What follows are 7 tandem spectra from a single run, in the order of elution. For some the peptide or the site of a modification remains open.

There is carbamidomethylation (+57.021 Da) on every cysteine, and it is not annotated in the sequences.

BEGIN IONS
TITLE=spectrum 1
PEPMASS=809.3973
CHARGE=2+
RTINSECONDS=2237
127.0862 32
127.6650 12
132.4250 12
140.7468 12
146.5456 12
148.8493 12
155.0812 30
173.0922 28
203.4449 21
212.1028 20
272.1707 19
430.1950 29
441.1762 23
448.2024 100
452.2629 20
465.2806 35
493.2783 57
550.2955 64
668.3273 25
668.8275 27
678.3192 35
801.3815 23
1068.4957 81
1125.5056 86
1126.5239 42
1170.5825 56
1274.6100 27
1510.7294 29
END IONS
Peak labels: no ion series assigned
Potential peptides: not identified
Measured neutral mass: 1616.780 Da

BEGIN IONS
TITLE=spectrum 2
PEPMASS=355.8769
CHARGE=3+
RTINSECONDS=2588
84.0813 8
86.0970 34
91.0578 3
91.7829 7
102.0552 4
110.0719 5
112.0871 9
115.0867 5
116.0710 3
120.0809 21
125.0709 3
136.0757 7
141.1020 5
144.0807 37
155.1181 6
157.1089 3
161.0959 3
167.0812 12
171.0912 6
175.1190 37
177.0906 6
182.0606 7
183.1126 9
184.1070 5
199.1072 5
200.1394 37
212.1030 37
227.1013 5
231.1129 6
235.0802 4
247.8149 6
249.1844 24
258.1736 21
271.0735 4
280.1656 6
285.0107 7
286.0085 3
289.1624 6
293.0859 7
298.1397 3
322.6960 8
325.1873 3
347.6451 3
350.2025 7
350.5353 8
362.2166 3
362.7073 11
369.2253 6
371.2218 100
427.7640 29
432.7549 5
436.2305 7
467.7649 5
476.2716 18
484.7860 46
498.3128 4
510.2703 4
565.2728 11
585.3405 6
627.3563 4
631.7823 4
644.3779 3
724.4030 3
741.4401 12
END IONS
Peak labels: 175.1190 -> y1 +R, 258.1736 -> y4(2+) +AIR, 644.3779 -> y5 +E, 322.6960 -> y5(2+), 741.4401 -> y6 +P, 371.2218 -> y6(2+), 247.8149 -> y6(3+), 427.7640 -> y7(2+) +I, 484.7860 -> y8(2+) +N, 212.1030 -> b2 +PN, 325.1873 -> b3 +I, 157.1089 -> y1-H2O, 498.3128 -> y4-NH3, 627.3563 -> y5-NH3, 724.4030 -> y6-NH3, 362.2166 -> y6-H2O(2+), 362.7073 -> y6-NH3(2+), 476.2716 -> y8-NH3(2+), 184.1070 -> a2, 350.2025 -> precursor-NH3(3+), 199.1072 -> internal PE-CO, 227.1013 -> internal PE, 298.1397 -> internal PEA, 86.0970 -> imm(L/I), 102.0552 -> imm(E), 112.0871 -> imm(R-NH3), 350.5353 -> precursor-NH3(3+)+i
Potential peptides:
#1 PNIPEAIRR (99%)
Precursor mass error: -0.2 ppm | Measured neutral mass: 1064.609 Da

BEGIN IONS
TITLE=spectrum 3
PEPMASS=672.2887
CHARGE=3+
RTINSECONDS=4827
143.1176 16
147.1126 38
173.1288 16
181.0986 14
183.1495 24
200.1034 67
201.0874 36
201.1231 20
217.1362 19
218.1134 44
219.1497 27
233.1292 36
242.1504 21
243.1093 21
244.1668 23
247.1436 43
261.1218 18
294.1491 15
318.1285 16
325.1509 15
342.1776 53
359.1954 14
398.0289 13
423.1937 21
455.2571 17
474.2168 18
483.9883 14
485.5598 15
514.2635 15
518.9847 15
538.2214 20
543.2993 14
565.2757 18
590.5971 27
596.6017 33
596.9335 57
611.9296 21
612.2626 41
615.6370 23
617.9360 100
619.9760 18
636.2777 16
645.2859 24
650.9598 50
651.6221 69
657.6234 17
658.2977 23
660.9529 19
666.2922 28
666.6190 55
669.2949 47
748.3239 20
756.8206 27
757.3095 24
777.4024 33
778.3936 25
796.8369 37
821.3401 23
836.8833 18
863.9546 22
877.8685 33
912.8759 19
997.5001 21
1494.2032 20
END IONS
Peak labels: no ion series assigned
Potential peptides: no reliable match
Measured neutral mass: 2013.844 Da

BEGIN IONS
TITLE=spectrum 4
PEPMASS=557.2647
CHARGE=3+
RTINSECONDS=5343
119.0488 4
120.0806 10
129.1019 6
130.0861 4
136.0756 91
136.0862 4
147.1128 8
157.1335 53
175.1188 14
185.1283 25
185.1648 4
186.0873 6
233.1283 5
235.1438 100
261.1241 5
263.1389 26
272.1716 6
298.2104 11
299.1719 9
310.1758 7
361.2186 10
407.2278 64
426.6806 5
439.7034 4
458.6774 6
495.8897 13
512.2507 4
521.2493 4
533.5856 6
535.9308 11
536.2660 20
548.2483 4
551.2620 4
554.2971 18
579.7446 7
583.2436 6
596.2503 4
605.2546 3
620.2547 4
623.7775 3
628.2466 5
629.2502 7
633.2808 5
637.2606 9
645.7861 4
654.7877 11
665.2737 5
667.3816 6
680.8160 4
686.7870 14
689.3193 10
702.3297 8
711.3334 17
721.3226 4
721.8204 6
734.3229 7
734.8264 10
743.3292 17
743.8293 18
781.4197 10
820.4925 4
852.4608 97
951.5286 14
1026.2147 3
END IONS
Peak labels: 175.1188 -> y1 +R, 361.2186 -> y3 +SV, 458.6774 -> y8(2+), 579.7446 -> y10(2+) +LE, 637.2606 -> y11(2+) +D, 686.7870 -> y12(2+) +V, 743.3292 -> y13(2+) +L, 495.8897 -> y13(3+), 533.5856 -> y14(3+) +I, 185.1283 -> b2 +AI, 298.2104 -> b3 +L, 628.2466 -> y11-H2O(2+), 734.3229 -> y13-H2O(2+), 157.1335 -> a2, 551.2620 -> precursor-H2O(3+), 734.8264 -> y13-H2O(2+)+i, 743.8293 -> y13(2+)+i
Potential peptides:
#1 AILVDLEP(+15.99)GTMDSVR plus a calcium ion in place of two protons (+37.947 Da), site not determined (60%)
#2 AILVDLEPGTM(+15.99)DSVR plus a calcium ion in place of two protons (+37.947 Da), site not determined (30%)
Too few site-determining ions to place the modification firmly.
Measured neutral mass: 1668.772 Da

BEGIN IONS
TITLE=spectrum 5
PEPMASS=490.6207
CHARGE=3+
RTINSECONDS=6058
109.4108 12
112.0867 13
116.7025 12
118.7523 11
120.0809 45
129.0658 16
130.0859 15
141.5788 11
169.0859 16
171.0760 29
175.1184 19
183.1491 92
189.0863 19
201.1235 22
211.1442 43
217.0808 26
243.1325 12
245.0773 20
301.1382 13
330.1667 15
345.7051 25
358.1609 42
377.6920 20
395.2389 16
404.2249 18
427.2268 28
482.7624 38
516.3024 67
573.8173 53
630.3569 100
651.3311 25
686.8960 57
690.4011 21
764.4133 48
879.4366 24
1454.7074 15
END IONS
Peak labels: 175.1184 -> y1 +R, 690.4011 -> y5, 345.7051 -> y5(2+), 395.2389 -> y6(2+) +V, 516.3024 -> y8(2+) +EI, 573.8173 -> y9(2+) +D, 630.3569 -> y10(2+) +L, 686.8960 -> y11(2+) +L, 211.1442 -> b2 +PL, 183.1491 -> a2, 217.0808 -> internal DE-CO, 243.1325 -> internal EI, 245.0773 -> internal DE, 358.1609 -> internal LDE, 112.0867 -> imm(R-NH3)
Potential peptides:
#1 PLLDEIVPVYRR (99%)
Precursor mass error: +0.0 ppm | Measured neutral mass: 1468.840 Da

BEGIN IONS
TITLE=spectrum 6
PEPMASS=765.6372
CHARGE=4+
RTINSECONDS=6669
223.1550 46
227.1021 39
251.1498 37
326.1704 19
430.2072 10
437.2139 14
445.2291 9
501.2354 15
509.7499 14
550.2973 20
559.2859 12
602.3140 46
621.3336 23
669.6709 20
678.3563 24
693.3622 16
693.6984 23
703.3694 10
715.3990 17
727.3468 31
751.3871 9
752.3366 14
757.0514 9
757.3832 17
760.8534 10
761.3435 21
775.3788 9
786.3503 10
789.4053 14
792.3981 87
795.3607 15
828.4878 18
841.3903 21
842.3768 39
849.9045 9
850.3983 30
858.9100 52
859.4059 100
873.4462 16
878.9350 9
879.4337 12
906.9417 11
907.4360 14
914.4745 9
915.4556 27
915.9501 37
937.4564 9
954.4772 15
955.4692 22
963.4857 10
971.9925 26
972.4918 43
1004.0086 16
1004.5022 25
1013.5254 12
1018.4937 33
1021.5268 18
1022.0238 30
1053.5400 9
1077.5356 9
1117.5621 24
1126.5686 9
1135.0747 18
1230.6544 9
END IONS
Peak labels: no ion series assigned
Potential peptides: not identified
Measured neutral mass: 3058.520 Da

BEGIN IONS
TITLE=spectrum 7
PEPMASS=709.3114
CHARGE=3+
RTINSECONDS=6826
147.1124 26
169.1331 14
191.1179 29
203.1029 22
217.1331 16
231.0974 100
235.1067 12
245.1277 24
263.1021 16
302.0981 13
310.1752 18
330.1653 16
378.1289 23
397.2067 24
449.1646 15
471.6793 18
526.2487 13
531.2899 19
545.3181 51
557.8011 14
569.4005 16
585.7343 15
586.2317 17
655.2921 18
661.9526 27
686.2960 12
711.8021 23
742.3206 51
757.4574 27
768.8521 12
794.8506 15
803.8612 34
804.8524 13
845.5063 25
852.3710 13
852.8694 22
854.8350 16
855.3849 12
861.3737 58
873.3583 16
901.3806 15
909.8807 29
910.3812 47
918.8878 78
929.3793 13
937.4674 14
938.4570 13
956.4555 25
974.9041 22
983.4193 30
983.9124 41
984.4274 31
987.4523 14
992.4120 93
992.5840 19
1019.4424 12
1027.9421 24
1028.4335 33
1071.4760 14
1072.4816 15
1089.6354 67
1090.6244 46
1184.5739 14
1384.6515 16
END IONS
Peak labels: 147.1124 -> y1 +K, 310.1752 -> y2 +Y, 397.2067 -> y3 +S, 526.2487 -> y4 +E, 655.2921 -> y5 +E, 742.3206 -> y6 +S, 956.4555 -> y8 +TL, 1071.4760 -> y9 +D, 1184.5739 -> y10 +L, 711.8021 -> y12(2+) +AE(+37.96), 803.8612 -> y14(2+) +AI, 861.3737 -> y15(2+) +D, 918.8878 -> y16(2+) +D, 992.4120 -> y17(2+) +F, 661.9526 -> y17(3+), 1027.9421 -> y18(2+) +A, 794.8506 -> y14-H2O(2+), 852.3710 -> y15-H2O(2+), 852.8694 -> y15-NH3(2+), 909.8807 -> y16-H2O(2+), 910.3812 -> y16-NH3(2+), 983.4193 -> y17-H2O(2+), 983.9124 -> y17-NH3(2+), 1019.4424 -> y18-NH3(2+), 235.1067 -> internal FD-CO, 263.1021 -> internal FD, 302.0981 -> internal DDA, 330.1653 -> internal LDT, 378.1289 -> internal FDD, 449.1646 -> internal AFDD, 1072.4816 -> y9+i
Potential peptides:
#1 AAFDDAIAELDTLSEESYK and a potassium ion in place of a proton (+37.956 Da), position not fixed by the fragments (90%)
Measured neutral mass: 2124.912 Da

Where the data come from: Biological source: Mus musculus. Conditions of this sample: material: retina; genotype: Pde6b rd10 homozygous; health: retinitis pigmentosa model; time: postnatal day 38; setting: dark rearing to postnatal day 28, then cyclic light rearing for 9 days; sex: female. Proteins were digested with trypsin. Measured on Q Exactive (HCD).